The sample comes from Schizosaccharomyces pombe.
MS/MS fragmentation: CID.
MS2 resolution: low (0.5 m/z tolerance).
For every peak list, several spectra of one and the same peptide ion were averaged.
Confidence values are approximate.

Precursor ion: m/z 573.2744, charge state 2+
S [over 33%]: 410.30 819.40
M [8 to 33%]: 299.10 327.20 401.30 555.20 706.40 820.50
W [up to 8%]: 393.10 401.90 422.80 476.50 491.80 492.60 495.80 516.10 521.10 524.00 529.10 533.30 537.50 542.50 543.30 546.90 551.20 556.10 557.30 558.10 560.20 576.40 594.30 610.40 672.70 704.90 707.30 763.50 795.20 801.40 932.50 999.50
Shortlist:
#1 YYPQFYHK (confidence 98%)
Molecular formula: C58H72N12O13 | Monoisotopic mass: 1144.5342 Da | Bonds covered: 3 of 7 | Protein match: Sec14 cytosolic factor (sec14, Q10137) | Order not fixed by the main ion series: P3-Q4, F5-H7
Marked peaks: 299.10 a2, 327.20 b2, 410.30 y6++, 594.30 y4, 819.40 y6, 820.50 y6 iso1, 999.50 b7